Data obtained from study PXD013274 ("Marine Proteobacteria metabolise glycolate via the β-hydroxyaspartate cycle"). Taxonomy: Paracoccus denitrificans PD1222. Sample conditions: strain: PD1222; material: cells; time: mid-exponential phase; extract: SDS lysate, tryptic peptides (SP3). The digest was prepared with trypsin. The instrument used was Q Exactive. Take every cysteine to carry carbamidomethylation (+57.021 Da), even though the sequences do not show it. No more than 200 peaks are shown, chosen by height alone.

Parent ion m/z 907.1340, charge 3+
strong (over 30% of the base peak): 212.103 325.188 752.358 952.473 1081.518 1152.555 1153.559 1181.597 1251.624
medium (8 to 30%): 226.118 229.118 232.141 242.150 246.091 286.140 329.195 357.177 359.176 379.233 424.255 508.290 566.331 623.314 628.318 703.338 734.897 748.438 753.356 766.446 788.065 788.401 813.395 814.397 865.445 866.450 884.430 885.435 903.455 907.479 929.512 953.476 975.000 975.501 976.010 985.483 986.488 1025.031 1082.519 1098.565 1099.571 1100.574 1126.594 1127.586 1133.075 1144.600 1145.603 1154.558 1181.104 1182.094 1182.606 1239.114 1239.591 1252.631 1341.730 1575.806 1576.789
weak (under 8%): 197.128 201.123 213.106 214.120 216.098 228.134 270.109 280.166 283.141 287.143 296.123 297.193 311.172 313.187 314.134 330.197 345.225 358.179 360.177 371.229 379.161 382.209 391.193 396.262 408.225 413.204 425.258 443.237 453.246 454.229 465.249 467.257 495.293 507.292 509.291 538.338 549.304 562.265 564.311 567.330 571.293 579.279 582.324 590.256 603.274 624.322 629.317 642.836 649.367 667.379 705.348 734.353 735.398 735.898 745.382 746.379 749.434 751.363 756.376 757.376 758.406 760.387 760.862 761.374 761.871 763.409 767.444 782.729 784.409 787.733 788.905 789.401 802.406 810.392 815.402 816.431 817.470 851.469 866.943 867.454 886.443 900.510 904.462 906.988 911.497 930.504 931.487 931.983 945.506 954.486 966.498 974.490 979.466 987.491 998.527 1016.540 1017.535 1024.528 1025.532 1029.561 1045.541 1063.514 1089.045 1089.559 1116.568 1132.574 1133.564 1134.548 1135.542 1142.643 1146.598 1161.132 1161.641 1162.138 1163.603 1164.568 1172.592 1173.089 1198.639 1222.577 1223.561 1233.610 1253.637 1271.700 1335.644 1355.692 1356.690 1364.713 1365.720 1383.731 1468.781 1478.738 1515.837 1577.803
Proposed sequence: ALGPQVTVYSQPNLVAESLEDYLGR
Posterior probability: 0.99
Calculated monoisotopic mass: 2718.3865 Da
Error: -2.3 ppm
Backbone bonds with an ion: 20 of 24
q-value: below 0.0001
Species: Paracoccus denitrificans
Observed mass: 2718.380 Da
Peak annotations: y10 = 1152.555 | int. PN = 212.103 | y10 iso1 = 1153.559 | y8 = 952.473 | y6 = 752.358 | y11 = 1251.624 | int. PQV = 325.188 | y9 = 1081.518 | y4 = 508.290 | b11 = 1144.600 | y2 = 232.141 | b6 = 566.331 | y5 = 623.314 | b8 = 766.446 | y11 iso1 = 1252.631 | y7 = 865.445 | y9 iso1 = 1082.519 | y8 iso1 = 953.476 | b11 iso1 = 1145.603 | y14 = 1575.806 | b11-H2O = 1126.594 | int. PNLV = 424.255 | b8-H2O = 748.438 | b9 = 929.512 | b3 = 242.150 | y6 iso1 = 753.356 | y7 iso1 = 866.450 | y10 iso2 = 1154.558 | int. PQ = 226.118 | y12 = 1364.713 | y9-H2O = 1063.514 | y11 iso2 = 1253.637 | int. YSQ = 379.161 | b6 iso1 = 567.330 | y7 iso2 = 867.454 | y3 = 345.225 | int. GPQ = 283.141 | b8 iso1 = 767.444 | b7-H2O = 649.367 | b7 = 667.379 | int. PNLVA = 495.293 | y5 iso1 = 624.322 | a6 = 538.338 | int. GPQV = 382.209 | b6-NH3 = 549.304 | int. VT = 201.123 | y10-H2O = 1134.548 | int. PN iso1 = 213.106 | b13 = 1355.692 | y8 iso2 = 954.486 | b8-H2O iso1 = 749.434 | y4 iso1 = 509.291 | y12 iso1 = 1365.720 | b11 iso2 = 1146.598 | int. SQ = 216.098 | b10 = 1016.540 | int. QPNL = 453.246 | y10-H2O iso1 = 1135.542 | b9-H2O = 911.497 | b10-H2O = 998.527 | y6-H2O = 734.353 | y13 = 1478.738 | int. QV = 228.134 | b13 iso1 = 1356.690 | int. PNLV iso1 = 425.258 | b5 = 467.257 | y11-H2O = 1233.610 | b14 = 1468.781 | b10 iso1 = 1017.535